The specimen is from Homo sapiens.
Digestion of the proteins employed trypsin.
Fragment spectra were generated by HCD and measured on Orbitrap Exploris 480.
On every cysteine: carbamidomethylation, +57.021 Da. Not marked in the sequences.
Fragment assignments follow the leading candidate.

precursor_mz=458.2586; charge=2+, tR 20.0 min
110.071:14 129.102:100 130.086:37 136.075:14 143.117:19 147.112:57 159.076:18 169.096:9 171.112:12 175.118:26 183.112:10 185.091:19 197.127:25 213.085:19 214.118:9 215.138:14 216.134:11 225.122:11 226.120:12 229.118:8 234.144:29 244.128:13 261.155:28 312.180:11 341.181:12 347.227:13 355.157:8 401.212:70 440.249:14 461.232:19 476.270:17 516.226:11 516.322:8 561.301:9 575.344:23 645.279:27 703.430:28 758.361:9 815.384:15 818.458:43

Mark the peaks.
147.112 is y1 +K, 234.144 is y2 +S, 347.227 is y3 +L, 197.127 is b2 +VP, 341.181 is b4 +SG, 129.102 is y1-H2O, 130.086 is y1-NH3, 216.134 is y2-H2O

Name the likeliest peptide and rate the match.
VPSGLDLSK
Confidence in the match: 95%

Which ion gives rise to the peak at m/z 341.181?
m/z 341.181 is due to b4, that is, the first 4 residues (VPSG), charge 1+.

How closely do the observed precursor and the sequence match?
By calculation the m/z is 458.2609, which means an error of -5.1 ppm.